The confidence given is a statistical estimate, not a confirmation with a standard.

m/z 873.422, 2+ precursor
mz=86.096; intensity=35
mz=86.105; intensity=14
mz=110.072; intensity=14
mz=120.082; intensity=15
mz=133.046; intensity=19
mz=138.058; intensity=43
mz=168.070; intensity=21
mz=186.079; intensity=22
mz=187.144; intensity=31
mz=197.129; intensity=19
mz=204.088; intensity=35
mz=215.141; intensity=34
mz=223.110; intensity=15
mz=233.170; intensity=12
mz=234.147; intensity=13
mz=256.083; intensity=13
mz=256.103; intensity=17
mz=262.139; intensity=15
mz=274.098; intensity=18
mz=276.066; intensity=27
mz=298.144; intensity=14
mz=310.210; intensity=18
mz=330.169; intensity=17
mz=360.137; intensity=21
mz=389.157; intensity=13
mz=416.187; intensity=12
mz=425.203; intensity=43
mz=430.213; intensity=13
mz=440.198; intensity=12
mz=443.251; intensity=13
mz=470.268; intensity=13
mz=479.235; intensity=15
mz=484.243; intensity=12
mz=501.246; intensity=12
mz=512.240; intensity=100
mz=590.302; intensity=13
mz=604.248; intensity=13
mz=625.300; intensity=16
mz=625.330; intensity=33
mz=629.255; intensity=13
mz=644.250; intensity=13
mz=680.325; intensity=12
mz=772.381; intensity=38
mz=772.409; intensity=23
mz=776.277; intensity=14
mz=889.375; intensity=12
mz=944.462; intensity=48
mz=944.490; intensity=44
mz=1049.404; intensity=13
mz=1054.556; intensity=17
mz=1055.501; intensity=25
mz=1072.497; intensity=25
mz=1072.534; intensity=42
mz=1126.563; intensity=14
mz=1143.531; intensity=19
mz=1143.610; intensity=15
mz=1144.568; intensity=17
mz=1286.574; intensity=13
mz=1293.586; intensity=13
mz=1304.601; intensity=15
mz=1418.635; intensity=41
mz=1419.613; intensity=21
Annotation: [(86.10, "imm(L/I)"), (120.08, "imm(F)"), (187.14, "a2"), (197.13, "b2-18"), (215.14, "b2"), (262.14, "y2"), (276.07, "internal-DC[Carbamidomethyl]"), (310.21, "b3-18"), (330.17, "internal-TLD"), (360.14, "internal-C[Carbamidomethyl]AQ"), (425.20, "y3"), (443.25, "b4"), (512.24, "y4"), (625.33, "y5"), (772.38, "y6"), (944.46, "y8"), (1055.50, "y9-17"), (1072.53, "y9"), (1126.56, "y10-17"), (1286.57, "y11-17"), (1304.60, "b12-17"), (1418.64, "y12")]
Best match: ITLDC[Carbamidomethyl]AQATFISYDK 0.99
Mods: carbamidomethylation on C5 | Molecular formula: C77H120N18O26S | Share of listed intensity explained: 49% | Bonds covered: 10 of 14 | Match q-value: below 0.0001 | Source protein: Cleavage and polyadenylation specificity factor subunit 1 (CPSF1, Q10570)

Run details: The material is from Homo sapiens. Recorded for this sample: material: induced pluripotent stem cells; strain: 32R1-P32. The digest was prepared with trypsin. Spectra were acquired on TripleTOF 5600.